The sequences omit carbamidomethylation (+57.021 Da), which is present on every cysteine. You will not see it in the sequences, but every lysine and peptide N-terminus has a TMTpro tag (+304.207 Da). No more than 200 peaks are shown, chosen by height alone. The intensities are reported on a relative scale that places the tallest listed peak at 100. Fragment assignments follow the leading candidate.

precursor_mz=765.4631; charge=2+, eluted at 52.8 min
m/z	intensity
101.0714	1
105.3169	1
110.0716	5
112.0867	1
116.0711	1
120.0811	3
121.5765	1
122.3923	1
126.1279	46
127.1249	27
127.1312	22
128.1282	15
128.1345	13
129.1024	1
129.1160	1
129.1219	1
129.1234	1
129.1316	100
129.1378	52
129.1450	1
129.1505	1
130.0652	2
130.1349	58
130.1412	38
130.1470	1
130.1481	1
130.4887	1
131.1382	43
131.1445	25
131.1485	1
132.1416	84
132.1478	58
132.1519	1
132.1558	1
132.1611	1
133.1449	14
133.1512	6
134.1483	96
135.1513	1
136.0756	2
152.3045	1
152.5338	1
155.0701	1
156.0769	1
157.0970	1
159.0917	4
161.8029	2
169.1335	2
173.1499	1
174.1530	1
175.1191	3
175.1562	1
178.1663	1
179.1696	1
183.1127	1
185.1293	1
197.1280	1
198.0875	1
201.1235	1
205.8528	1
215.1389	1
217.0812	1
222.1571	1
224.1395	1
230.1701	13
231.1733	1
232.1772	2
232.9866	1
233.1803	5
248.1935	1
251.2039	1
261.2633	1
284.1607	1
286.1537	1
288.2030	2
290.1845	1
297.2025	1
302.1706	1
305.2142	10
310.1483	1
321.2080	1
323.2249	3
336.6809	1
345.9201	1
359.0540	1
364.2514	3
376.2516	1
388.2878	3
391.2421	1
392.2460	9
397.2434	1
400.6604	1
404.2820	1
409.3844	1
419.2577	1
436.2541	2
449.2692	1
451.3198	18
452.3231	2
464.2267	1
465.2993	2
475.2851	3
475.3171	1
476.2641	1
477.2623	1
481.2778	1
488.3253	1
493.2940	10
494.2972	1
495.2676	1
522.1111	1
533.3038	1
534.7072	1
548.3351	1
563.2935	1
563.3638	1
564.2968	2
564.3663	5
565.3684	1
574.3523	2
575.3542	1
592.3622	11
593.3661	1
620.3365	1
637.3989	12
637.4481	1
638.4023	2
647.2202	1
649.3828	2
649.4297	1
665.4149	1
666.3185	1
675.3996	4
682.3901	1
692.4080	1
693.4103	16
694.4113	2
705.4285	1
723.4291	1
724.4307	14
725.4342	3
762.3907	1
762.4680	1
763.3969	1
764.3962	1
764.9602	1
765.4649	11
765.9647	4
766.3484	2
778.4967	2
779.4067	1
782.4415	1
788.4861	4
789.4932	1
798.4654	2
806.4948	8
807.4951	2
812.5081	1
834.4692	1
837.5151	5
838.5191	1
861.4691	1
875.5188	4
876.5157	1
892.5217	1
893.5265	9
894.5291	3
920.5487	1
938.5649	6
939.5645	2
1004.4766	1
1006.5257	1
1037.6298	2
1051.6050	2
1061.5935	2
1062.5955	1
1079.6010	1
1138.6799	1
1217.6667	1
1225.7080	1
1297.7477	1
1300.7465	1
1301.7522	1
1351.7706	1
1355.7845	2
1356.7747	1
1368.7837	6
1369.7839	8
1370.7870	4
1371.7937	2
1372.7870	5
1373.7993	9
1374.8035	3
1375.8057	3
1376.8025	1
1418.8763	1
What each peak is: 129.1316 tag reporter, 134.1483 tag reporter, 132.1416 tag reporter, 132.1478 tag reporter, 130.1349 tag reporter, 129.1378 tag reporter, 126.1279 tag reporter, 131.1382 tag reporter, 130.1412 tag reporter, 127.1249 tag reporter, 131.1445 tag reporter, 127.1312 tag reporter, 451.3198 y1, 693.4103 b4, 128.1282 tag reporter, 724.4307 y3, 133.1449 tag reporter, 128.1345 tag reporter, 637.3989 y2, 592.3622 b3, 765.4649 prec²⁺, 493.2940 b2, 305.2142 whole tag, 392.2460 b1, 893.5265 b6, 806.4948 b5, 938.5649 y5, 133.1512 tag reporter, 837.5151 y4, 564.3663 a3, 875.5188 b6-H2O, 765.9647 prec²⁺ 13C, 675.3996 b4-H2O, 159.0917 W immonium, 788.4861 b5-H2O, 475.2851 b2-H2O, 725.4342 y3 13C, 894.5291 b6 13C, 364.2514 a1, 778.4967 a5, 694.4113 b4 13C, 574.3523 b3-H2O, 1061.5935 b7-H2O, 807.4951 b5 13C, 1037.6298 y6, 1051.6050 a7, 465.2993 a2, 939.5645 y5 13C, 638.4023 y2 13C, 452.3231 y1 13C, 593.3661 b3 13C, 419.2577 y4²⁺, 201.1235 int TV, 876.5157 b6-H2O 13C, 1138.6799 y7, 494.2972 b2 13C, 129.1450 tag reporter, 838.5191 y4 13C, 132.1519 tag reporter, 284.1607 int TVT-H2O, 789.4932 b5-H2O 13C, 1062.5955 b7-H2O 13C, 565.3684 a3 13C, 135.1513 tag reporter, 302.1706 int TVT, 665.4149 a4, 183.1127 int TV-H2O, 215.1389 int TL, 1079.6010 b7, 130.1481 tag reporter, 197.1280 int TL-H2O, 575.3542 b3-H2O 13C, 920.5487 y5-H2O, 130.1470 tag reporter, 131.1485 tag reporter
Peptide matches:
1. STVTLSWK [secure]
Molecular formula: C58[13C]14H118N12[15N]4O19
Cleavages seen: 7 of 7
Source protein: Apoptosis inhibitor 5 (API5, Q9BZZ5)
Position in protein: 437-444
Order taken from the database: none

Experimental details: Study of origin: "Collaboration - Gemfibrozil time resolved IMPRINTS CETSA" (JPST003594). The origin of the sample is Homo sapiens. Recorded for this sample: strain: PC3; fraction: 18. enzyme=trypsin. Which instrument and fragmentation? Q Exactive and HCD.